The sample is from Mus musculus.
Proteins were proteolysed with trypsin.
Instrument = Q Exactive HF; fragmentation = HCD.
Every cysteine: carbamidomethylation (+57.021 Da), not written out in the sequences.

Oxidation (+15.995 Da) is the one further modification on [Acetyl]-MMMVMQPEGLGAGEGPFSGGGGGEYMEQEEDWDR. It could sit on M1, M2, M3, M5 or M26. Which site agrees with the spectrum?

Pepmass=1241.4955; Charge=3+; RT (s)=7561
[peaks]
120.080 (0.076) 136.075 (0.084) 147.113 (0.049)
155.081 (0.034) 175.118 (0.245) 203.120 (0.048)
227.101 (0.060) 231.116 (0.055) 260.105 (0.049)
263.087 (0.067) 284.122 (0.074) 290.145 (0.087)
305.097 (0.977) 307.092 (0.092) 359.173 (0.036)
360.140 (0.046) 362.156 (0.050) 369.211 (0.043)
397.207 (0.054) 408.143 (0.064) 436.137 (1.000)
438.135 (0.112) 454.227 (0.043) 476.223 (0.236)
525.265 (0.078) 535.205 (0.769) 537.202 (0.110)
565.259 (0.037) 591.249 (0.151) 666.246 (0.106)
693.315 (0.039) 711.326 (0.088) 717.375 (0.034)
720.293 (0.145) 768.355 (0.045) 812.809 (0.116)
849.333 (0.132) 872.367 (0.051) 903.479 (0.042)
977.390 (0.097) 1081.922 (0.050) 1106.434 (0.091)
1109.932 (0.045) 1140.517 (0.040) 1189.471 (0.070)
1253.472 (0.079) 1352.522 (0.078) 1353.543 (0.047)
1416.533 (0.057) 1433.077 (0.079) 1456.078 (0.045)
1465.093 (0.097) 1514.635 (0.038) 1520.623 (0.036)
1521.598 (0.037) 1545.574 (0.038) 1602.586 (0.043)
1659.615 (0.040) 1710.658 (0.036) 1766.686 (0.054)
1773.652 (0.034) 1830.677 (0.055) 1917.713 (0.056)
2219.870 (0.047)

b5 at 666.246, y9 at 1253.472 and y28(2+) at 1465.093: consistent with M26, not with M5. A modification at M26 accounts for b3 at 436.137, b4 at 535.205 and b5 at 666.246, whereas one at M3 does not. Localization to M26 is in line with b2 at 305.097, b3 at 436.137 and b4 at 535.205; localization to M2 is not. The site turns out to be M26: [Acetyl]-MMMVMQPEGLGAGEGPFSGGGGGEYM[Oxidation]EQEEDWDR.

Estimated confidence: confident
Assigned peaks: 436.137: b3; 305.097: b2; 535.205: b4; 175.118: y1; 476.223: y3; 591.249: y4; 720.293: y5; 849.333: y6; 666.246: b5; 977.390: y7; 1465.093: y28(2+); 1106.434: y8; 290.145: y2; 136.075: imm(Y); 1253.472: y9; 525.265: int. PEGLGA; 120.080: imm(F); 284.122: int. PEG; 1189.471: y9-CH4SO; 263.087: int. MM; 408.143: a3; 227.101: int. PE; 1416.533: y10; 1917.713: y17; 231.116: int. MV; 1830.677: y16; 397.207: int. PEGL; 1766.686: y33-NH3(2+); 362.156: int. MMV; 260.105: int. MQ; 203.120: int. MV-CO; 1109.932: y20(2+); 1456.078: y28-H2O(2+); 454.227: int. PEGLG; 1602.586: y12; 1659.615: y13; 1545.574: y11; 359.173: int. VMQ; 1773.652: y15; 155.081: int. GP